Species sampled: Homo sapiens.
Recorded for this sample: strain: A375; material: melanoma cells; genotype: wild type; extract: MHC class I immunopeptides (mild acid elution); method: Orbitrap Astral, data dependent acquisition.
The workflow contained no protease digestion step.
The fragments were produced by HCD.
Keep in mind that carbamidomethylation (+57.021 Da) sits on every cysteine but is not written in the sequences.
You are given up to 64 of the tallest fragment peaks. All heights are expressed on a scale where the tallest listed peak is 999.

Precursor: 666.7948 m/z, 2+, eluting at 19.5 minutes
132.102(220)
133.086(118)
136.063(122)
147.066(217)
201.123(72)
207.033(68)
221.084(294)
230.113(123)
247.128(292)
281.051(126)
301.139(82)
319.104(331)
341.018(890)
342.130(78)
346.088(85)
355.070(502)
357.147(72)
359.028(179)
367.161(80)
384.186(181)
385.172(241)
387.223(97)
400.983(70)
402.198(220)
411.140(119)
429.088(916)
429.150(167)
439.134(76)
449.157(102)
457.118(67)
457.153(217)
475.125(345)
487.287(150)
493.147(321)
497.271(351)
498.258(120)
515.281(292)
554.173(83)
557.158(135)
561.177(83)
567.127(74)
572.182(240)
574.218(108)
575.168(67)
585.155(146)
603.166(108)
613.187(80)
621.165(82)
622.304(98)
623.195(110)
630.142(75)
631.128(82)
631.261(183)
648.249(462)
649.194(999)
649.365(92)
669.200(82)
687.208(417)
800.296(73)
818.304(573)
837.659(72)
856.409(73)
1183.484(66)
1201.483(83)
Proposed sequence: QTTALPDEDDDL
Certainty: almost certain, 99%
Precursor error: +1.6 ppm | Cleavages seen: 6 of 11 | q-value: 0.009 | From protein: GTP-binding nuclear protein Ran (RAN, P62826) | Species: Homo sapiens
Fragment ions:
y(7): 818.304
internal PDEDDD: 687.208
b(5)-H2O: 497.271
y(2): 247.128
b(5): 515.281
b(4)-NH3: 385.172
internal PDEDD: 572.182
y(1): 132.102
b(4): 402.198
internal PDED: 457.153
b(4)-H2O: 384.186
a(5): 487.287
b(2): 230.113
b(5)-NH3: 498.258
internal TTAL: 387.223
internal DDD: 346.088
b(11): 1201.483
internal PDE: 342.130
y(7)-H2O: 800.296
b(8): 856.409
b(11)-H2O: 1183.484